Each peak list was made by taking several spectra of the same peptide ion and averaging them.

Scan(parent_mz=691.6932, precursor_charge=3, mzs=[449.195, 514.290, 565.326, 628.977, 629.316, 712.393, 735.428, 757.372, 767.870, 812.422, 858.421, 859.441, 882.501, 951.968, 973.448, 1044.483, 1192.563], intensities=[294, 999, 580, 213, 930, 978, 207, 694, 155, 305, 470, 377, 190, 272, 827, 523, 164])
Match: GIPVATPVFFADTQDPELR, probability 99%
PTMs: none
Chemical formula: C95H145N23O29
Theoretical neutral mass: 2072.0579 Da
Intensity explained: 71%
Residues whose order the peaks leave open: G1-I2, P3-T6, P7-V8, P16-R19
Peak annotations: 514.290 [y4]; 629.316 [y5]; 757.372 [y6]; 858.421 [y7]; 973.448 [y8]; 1044.483 [y9]; 767.870 [y13^2]; 951.968 [y17^2]; 735.428 [b8]; 882.501 [b9]; 565.326 [internal PVATPV]

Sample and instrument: Taxonomy: Zea mays. Fragmentation mode: CID.